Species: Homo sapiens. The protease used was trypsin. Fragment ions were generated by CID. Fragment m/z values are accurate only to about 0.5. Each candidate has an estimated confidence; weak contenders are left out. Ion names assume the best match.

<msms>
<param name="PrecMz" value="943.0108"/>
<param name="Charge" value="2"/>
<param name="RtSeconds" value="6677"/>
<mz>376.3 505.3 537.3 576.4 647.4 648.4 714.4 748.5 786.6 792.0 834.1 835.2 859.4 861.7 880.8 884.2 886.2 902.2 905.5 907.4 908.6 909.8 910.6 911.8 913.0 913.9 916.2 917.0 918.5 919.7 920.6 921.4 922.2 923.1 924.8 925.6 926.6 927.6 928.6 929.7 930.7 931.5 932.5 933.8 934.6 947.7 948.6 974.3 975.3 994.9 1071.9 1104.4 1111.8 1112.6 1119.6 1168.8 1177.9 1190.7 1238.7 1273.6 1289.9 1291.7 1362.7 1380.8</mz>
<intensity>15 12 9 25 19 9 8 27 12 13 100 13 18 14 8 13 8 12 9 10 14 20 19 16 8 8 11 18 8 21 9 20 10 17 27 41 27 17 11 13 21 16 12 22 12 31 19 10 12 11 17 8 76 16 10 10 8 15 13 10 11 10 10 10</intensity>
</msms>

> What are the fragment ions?
376.3 y1, 505.3 y2, 576.4 y3, 647.4 y4, 748.5 y5, 861.7 y6, 948.6 y7, 1190.7 y9, 1289.9 y10, 1238.7 b11, 1380.8 b13, 714.4 y12-H2O^2+, 1119.6 b10-H2O, 1291.7 b12-H2O, 1362.7 b13-H2O, 648.4 y4 13C

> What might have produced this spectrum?
FYEGVVELSLTAAEK(+229.16) (99%)

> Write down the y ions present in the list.
y1, y2, y3, y4, y5, y6, y7, y9 and y10.

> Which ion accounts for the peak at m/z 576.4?
Identity of m/z 576.4: y3 - the last 3 residues (AEK), charge 1+.

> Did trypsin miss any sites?
There are none.